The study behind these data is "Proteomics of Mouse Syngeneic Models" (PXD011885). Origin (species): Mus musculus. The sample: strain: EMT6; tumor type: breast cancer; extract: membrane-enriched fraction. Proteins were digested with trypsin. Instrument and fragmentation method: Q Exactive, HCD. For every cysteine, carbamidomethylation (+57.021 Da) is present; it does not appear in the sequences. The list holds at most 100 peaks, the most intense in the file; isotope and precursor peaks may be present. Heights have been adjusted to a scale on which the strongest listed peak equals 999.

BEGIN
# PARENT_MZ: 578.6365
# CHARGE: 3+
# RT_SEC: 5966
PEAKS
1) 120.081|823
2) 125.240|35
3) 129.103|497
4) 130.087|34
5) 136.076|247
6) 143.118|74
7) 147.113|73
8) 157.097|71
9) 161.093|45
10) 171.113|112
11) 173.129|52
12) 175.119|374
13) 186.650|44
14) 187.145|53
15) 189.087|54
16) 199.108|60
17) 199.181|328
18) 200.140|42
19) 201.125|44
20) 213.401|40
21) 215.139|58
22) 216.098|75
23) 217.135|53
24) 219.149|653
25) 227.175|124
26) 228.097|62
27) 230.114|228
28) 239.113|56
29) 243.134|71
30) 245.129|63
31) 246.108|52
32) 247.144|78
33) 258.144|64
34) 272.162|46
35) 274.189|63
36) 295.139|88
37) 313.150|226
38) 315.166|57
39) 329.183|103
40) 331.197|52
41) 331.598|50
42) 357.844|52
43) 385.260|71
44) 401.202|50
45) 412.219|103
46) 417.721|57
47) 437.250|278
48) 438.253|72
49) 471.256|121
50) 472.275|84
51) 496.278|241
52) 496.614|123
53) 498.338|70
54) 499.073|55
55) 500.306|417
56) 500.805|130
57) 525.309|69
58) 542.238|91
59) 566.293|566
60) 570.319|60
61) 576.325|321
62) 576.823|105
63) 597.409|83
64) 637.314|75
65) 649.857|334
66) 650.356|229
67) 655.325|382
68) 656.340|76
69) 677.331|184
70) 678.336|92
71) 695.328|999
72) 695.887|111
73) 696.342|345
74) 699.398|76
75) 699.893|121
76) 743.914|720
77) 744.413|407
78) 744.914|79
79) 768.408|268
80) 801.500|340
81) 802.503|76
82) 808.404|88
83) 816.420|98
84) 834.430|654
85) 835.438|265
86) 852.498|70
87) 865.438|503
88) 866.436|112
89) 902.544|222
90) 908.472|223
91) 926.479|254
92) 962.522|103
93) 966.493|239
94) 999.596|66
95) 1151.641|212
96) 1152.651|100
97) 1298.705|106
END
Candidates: {"MATHTLITGLEEYVR": "99%"}
Chemical formula: C76H124N20O24S; Calculated mass: 1732.8818 Da; From protein: Large proline-rich protein BAG6 (Bag6, Q9Z1R2); Residues: 828-842; Protein's organism: Mus musculus; Measured neutral mass: 1732.888 Da; Order not shown by the fragments: M1-T5
Explained peaks: immonium Y at 136.076, y1 at 175.119, int. ITG at 272.162, y2 at 274.189, int. TGLE at 401.202, y3 at 437.250, y3+i at 438.253, b5 at 542.238, y4 at 566.293, b6-H2O at 637.314, b6 at 655.325, y5-H2O at 677.331, y5-H2O+i at 678.336, y5 at 695.328, b7 at 768.408, y7 at 865.438, y7+i at 866.436, b9-H2O at 908.472, b9 at 926.479, y8 at 966.493